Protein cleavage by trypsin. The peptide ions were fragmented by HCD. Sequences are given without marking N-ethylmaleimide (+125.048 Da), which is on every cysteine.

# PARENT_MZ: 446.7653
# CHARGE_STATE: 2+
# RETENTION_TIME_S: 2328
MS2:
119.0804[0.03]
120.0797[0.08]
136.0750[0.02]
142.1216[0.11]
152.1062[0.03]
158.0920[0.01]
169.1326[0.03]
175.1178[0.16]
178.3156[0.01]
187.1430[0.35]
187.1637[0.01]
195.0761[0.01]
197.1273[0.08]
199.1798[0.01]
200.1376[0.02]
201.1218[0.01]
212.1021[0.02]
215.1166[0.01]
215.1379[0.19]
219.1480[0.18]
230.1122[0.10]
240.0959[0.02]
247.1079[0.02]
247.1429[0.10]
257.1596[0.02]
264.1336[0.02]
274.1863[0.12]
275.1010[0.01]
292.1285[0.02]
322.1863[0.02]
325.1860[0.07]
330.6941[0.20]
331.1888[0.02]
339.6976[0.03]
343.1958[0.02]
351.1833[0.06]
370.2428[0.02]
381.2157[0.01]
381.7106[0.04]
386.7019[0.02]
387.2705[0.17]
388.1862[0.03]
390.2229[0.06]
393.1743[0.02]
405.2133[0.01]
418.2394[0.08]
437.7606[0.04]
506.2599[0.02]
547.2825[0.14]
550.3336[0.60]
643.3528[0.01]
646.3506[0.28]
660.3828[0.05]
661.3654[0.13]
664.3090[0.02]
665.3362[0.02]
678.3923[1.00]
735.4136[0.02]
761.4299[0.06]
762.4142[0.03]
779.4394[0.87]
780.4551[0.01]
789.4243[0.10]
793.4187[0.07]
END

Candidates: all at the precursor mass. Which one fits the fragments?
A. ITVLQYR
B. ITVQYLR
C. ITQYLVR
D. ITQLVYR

Choose C, ITQYLVR.

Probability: 0.99
Identified fragments: 136.0750 [imm. Y] | 158.0920 [y1-NH3] | 175.1178 [y1] | 187.1430 [a2] | 197.1273 [b2-H2O] | 212.1021 [internal-TQ-H2O] | 215.1379 [b2] | 230.1122 [internal-TQ] | 257.1596 [y2-NH3] | 264.1336 [internal-QY-CO] | 274.1863 [y2] | 292.1285 [internal-QY] | 325.1860 [b3-H2O] | 331.1888 [y5-NH3++] | 339.6976 [y5++] | 343.1958 [b3] | 370.2428 [y3-NH3] | 381.2157 [y6-H2O++] | 381.7106 [y6-NH3++] | 387.2705 [y3] | 390.2229 [y6++] | 393.1743 [internal-TQY] | 405.2133 [internal-QYL] | 437.7606 [precursor-H2O++] | 506.2599 [b4] | 550.3336 [y4] | 661.3654 [y5-NH3] | 678.3923 [y5] | 761.4299 [y6-H2O] | 762.4142 [y6-NH3] | 779.4394 [y6]
Probable co-eluting peptide: VFVEGVSR (2+, m/z 446.75): 247.1429 [b2] | 418.2394 [y4] | 547.2825 [y5] | 646.3506 [y6] | 793.4187 [y7]